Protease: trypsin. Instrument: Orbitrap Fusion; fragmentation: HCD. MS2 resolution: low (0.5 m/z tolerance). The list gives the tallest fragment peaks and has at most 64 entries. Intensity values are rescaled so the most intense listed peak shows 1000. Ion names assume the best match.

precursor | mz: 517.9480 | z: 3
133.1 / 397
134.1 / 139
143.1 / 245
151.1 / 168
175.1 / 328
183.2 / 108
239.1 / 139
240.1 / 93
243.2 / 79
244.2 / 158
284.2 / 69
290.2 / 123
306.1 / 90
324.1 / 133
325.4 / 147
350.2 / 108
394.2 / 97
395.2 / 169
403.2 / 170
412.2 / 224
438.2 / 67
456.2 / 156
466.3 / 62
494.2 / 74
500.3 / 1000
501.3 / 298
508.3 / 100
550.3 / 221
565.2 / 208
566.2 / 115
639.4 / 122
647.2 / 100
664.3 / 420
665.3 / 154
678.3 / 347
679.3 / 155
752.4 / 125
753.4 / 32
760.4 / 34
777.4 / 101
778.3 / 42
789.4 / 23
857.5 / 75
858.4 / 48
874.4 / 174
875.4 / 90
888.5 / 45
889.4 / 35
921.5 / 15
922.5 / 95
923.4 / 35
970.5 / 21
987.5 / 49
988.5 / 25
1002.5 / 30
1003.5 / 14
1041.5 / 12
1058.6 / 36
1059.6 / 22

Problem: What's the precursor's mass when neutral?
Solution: The m/z less the proton mass (1.00728), all multiplied by 3, is 1550.822 Da.

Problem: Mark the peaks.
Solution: y1 (175.1), y2 (290.2), y3 (403.2), y4 (550.3), y5 (664.3), y6 (777.4), y7 (874.4), y8 (987.5), y9 (1058.6), b6 (565.2), b7 (678.3), b9 (888.5), b10 (1002.5), y6-NH3 (760.4), y7-NH3 (857.5), y8-NH3 (970.5), a2 (143.1), a5 (466.3), y5 M+1 (665.3), b7 M+1 (679.3), y6 M+1 (778.3), y7-NH3 M+1 (858.4), y7 M+1 (875.4), y8 M+1 (988.5), b10 M+1 (1003.5), y9 M+1 (1059.6)

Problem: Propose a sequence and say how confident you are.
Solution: AVADHALPLNFLDR (prob. 0.98)

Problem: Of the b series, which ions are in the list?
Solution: b6, b7, b9 and b10.

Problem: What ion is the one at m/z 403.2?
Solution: m/z 403.2 is y3: the last 3 residues (LDR), charge 1+.

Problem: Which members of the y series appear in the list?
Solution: y1, y2, y3, y4, y5, y6, y7, y8 and y9.